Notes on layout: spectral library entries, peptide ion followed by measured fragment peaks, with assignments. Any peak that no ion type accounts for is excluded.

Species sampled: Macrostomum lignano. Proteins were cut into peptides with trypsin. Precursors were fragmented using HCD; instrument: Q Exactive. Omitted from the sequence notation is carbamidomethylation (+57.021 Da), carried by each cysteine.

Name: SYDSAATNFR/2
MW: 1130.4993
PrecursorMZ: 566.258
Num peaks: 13
120.081 4 immonium F
136.076 31 immonium Y
158.092 6 y1-NH3
175.119 28 y1
223.108 100 a2
251.103 16 b2
419.205 4 y3-NH3
436.232 4 y3
537.277 4 y4
608.315 14 y5
679.349 11 y6
766.384 24 y7
881.412 31 y8
Estimated probability: 0.99

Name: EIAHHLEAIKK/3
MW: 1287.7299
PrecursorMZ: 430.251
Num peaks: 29
102.056 13 a1
110.072 41 immonium H
129.103 100 y1-H2O
130.087 23 y1-NH3
147.113 26 y1
215.139 31 a2
243.134 6 b2
275.208 11 y2
285.643 6 b5-H2O^2+
314.171 5 b3
346.162 6 AHH internal
406.707 9 b7-H2O^2+
419.761 7 y7^2+
424.248 12 precursor-H2O^3+
433.219 9 b4-H2O
442.225 5 b8-H2O^2+
451.230 7 b4
459.328 10 y4
488.291 8 y8^2+
523.809 9 y9^2+
570.280 20 b5-H2O
571.822 6 b10^2+
588.290 6 b5
588.374 6 y5
683.363 6 b6-H2O
701.454 7 y6
812.406 7 b7-H2O
838.516 11 y7
883.445 10 b8-H2O
Estimated probability: 0.99

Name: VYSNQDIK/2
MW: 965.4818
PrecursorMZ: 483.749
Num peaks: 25
101.072 4 immonium Q
129.103 10 y1-H2O
130.086 5 y1-NH3
136.076 100 immonium Y
147.113 10 y1
202.083 3 SN internal
223.108 2 YS-CO internal
235.144 48 a2
242.187 1 y2-H2O
243.110 2 NQ internal
244.093 6 QD internal
251.103 1 YS internal
260.197 14 y2
263.139 6 b2
330.141 3 SNQ internal
358.136 3 NQD internal
375.223 5 y3
445.168 16 SNQD internal
486.257 2 y4-NH3
503.284 3 y4
617.326 5 y5
687.333 2 y6-NH3
704.358 40 y6
849.412 2 y7-H2O
867.423 16 y7
Estimated probability: 0.99

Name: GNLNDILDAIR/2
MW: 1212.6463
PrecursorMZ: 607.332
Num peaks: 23
155.045 23 b2-NH3
172.072 100 b2
175.119 54 y1
185.128 4 AI internal
200.139 12 NL-CO internal
228.135 17 NL internal
230.077 4 ND internal
257.160 5 a3
268.129 6 b3-NH3
271.177 4 y2-NH3
285.156 11 b3
288.203 12 y2
300.155 5 LDA internal
343.161 17 LND internal
359.240 56 y3
474.268 51 y4
497.199 10 b5-NH3
587.352 85 y5
700.436 51 y6
815.462 46 y7
912.476 9 y8-NH3
929.507 71 y8
1042.588 12 y9
Estimated probability: 0.99